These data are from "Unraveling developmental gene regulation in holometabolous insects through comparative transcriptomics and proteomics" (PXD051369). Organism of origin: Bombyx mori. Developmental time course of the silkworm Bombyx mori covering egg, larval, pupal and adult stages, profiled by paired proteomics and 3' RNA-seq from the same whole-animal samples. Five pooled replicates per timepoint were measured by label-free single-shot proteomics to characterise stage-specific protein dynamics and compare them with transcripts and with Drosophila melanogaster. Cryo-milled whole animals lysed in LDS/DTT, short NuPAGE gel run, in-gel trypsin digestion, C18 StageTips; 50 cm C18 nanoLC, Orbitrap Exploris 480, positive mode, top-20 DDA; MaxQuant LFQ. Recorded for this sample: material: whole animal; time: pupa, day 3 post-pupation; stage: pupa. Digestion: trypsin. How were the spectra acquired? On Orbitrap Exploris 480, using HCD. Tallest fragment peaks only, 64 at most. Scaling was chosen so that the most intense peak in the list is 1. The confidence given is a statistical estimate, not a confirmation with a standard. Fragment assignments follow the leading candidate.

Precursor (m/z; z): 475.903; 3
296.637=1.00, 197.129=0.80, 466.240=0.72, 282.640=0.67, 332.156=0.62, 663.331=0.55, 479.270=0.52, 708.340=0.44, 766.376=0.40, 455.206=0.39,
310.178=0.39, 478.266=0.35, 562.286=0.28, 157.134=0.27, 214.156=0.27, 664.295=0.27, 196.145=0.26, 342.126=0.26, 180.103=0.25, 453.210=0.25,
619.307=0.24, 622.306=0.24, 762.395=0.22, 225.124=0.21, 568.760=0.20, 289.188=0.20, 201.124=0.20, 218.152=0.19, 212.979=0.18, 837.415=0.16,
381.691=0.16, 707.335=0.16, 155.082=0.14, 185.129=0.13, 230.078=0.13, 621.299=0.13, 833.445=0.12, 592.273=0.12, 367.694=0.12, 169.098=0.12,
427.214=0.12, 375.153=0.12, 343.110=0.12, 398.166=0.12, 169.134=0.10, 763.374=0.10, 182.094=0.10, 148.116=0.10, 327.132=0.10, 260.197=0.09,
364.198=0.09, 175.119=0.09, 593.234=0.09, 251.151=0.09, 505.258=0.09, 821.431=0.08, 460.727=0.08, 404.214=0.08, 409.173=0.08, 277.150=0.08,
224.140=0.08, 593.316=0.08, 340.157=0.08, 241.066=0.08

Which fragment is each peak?
y2 +AK (218.15), y3 +A (289.19), y4 +D (404.21), y5 +T (505.26), y6 +G (562.29), y7 +T (663.33), y8 +V (762.40), y9 +A (833.45), y12^2+ +C(cam)IH (622.31), b3 +(pyro)-QAC(cam) (343.11), b6 +IHA (664.30), y2-17 (201.12), a2 (155.08)

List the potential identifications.
1) (pyro)-QAC(cam)IHAVTGTDAAK	high, 90%

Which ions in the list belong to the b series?
b3 and b6.